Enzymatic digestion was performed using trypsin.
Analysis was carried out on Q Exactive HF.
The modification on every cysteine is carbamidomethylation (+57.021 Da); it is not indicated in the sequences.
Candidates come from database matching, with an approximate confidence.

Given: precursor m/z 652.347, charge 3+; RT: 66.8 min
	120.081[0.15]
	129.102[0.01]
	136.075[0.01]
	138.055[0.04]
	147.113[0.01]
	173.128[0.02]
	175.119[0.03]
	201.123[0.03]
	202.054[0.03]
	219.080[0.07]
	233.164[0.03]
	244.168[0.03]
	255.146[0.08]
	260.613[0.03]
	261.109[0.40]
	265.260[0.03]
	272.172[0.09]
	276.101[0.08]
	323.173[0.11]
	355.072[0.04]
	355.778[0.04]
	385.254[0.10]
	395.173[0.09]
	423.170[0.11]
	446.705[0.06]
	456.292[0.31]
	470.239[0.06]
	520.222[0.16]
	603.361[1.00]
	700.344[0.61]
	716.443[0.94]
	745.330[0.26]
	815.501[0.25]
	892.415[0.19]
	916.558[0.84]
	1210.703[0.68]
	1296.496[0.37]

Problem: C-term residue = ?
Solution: R (arginine).

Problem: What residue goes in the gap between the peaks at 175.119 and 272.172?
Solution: The match is proline (P): gap 97.053, residue mass 97.053.

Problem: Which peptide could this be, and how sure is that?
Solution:
#1 AM(+15.99)GFPPQFFTVLFAIPR (prob. 99%)

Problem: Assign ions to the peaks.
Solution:
| m/z | ion |
|---|---|
| 175.119 | y1+ +R |
| 272.172 | y2+ +P |
| 385.254 | y3+ +I |
| 456.292 | y4+ +A |
| 603.361 | y5+ +F |
| 716.443 | y6+ +L |
| 815.501 | y7+ +V |
| 916.558 | y8+ +T |
| 1210.703 | y10+ +FF |
| 219.080 | b2+ +AM(+15.99) |
| 276.101 | b3+ +G |
| 423.170 | b4+ +F |
| 520.222 | b5+ +P |
| 745.330 | b7+ +PQ |
| 892.415 | b8+ +F |
| 255.146 | y2-NH3+ |
| 395.173 | a4+ |
| 173.128 | int(TV-CO) |
| 201.123 | int(TV) |
| 323.173 | int(PPQ) |
| 470.239 | int(FPPQ) |
| 120.081 | F immonium |

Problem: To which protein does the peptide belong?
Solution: Citrate synthase (PPAR00522_LOCUS16963, A0A7S0VEM7, Polytomella parva), residues 407 to 423.

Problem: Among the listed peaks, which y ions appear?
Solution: y1, y2, y3, y4, y5, y6, y7, y8 and y10.

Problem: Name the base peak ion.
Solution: The annotation at m/z 603.361 is y5+, which stands for the last 5 residues (FAIPR), charge 1+.